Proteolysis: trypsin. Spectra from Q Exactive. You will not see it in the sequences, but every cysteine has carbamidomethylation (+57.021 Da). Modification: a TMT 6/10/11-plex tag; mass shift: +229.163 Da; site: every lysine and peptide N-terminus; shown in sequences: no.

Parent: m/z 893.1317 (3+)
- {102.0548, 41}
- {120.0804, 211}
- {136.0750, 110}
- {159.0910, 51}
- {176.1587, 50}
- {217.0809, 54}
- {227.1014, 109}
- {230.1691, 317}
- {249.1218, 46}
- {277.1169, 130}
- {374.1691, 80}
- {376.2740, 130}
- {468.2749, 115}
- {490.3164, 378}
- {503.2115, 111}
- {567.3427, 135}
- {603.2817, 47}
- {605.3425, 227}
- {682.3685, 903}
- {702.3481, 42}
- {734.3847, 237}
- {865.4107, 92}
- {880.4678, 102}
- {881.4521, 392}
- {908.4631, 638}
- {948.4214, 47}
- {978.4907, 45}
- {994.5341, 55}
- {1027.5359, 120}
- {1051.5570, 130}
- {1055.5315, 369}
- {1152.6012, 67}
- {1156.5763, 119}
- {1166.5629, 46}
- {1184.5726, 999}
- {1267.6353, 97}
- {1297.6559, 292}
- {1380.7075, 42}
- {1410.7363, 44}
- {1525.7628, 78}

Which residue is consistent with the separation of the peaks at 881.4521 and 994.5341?
Gap 113.0820: leucine or isoleucine (L/I), residue mass 113.0841.

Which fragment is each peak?
y1 (376.27), y2 (490.32), y3 (605.34), y4 (734.38), y5 (881.45), y6 (994.53), y7 (1051.56), y8 (1152.60), y9 (1267.64), y10 (1380.71), b2 (468.27), b3 (567.34), b4 (682.37), b6 (908.46), b7 (1055.53), b8 (1184.57), b9 (1297.66), b10 (1410.74), b11 (1525.76), b8-18 (1166.56), a6 (880.47), a7 (1027.54), a8 (1156.58), int(DT) (217.08), int(PE) (227.10), int(EF-28) (249.12), int(EF) (277.12), int(PEF) (374.17), int(PEFE) (503.21), immonium E (102.05), immonium F (120.08), cleaved tag (230.17)

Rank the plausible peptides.
THVDPEFELLDTGIFEDNK
Certainty: 0.99
Competing matches: none

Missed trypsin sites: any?
No site was missed.

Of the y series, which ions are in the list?
y1, y2, y3, y4, y5, y6, y7, y8, y9 and y10.